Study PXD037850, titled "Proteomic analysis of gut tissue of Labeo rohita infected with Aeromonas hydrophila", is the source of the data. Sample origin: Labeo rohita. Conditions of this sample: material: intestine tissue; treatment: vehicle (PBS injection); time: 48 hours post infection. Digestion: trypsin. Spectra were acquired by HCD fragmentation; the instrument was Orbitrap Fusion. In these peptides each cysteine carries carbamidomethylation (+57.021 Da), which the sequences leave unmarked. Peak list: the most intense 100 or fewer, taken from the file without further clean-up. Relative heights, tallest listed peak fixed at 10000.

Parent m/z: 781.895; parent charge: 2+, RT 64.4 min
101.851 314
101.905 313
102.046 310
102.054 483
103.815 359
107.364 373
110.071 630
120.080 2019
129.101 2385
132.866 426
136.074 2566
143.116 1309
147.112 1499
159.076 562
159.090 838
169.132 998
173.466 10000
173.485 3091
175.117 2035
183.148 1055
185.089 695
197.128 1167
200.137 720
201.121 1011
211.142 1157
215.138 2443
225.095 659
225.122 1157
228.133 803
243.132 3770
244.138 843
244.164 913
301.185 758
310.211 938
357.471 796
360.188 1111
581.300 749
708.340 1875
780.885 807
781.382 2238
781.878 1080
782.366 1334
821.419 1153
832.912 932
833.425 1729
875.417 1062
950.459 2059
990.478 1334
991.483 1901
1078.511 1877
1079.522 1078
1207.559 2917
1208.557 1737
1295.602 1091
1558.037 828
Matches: {"ELIEQEIQNYQR": "near certain"}
Elemental formula: C67H107N19O24
Explained intensity: 33%
Bond coverage: 7 of 11
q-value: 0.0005
Neutral mass: 1561.775 Da
Stretches of unproven order: E1-L2, Q8-Q11
Matched peaks:
* 102.054 = a_1
* 136.074 = Y immonium
* 175.117 = y_1
* 215.138 = a_2
* 225.122 = b_2-H2O
* 243.132 = b_2
* 244.138 = b_2 M+1
* 708.340 = y_5
* 821.419 = y_6
* 950.459 = y_7
* 1078.511 = y_8
* 1079.522 = y_8 M+1
* 1207.559 = y_9
* 1208.557 = y_9 M+1